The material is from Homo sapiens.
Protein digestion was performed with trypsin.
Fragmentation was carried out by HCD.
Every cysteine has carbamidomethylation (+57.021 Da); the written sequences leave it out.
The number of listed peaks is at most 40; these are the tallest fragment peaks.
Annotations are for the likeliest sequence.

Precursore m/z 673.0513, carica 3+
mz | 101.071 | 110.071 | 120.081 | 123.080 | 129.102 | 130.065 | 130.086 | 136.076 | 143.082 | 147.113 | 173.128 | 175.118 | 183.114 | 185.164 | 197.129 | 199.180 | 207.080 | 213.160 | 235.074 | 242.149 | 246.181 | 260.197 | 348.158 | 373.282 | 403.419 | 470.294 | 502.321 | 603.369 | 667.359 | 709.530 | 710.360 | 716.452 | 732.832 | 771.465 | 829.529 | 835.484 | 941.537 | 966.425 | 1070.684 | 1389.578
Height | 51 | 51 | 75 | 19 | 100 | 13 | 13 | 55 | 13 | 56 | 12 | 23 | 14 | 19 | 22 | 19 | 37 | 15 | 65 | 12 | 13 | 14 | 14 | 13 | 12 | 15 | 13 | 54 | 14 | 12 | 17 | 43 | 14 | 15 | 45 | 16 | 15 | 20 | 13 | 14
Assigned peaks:
y1-H2O: 129.102
b2: 235.074
y1: 147.113
y5: 603.369
Q immonium: 101.071
y7: 829.529
y6: 716.452
a2: 207.080
y14^2: 835.484
y8-H2O^2: 470.294
b3: 348.158
parent-NH3^3: 667.359
y2: 260.197
y9: 1070.684
y1-NH3: 130.086
y4: 502.321
y3: 373.282
Top candidate: M[+15.9949]SLENDKILQIITELIK
ID confidence: strong
Mods: oxidation on M1
Formula: C89H157N21O29S
Calculated mass: 2016.1177 Da
Precursor error: +7.1 ppm
Matched intensity: 54%
Cleavages seen: 10 of 16
Source protein: ATP-dependent RNA helicase DHX29 (DHX29, Q7Z478)
Order not shown by the fragments: M1-S2, E4-I8, L9-Q10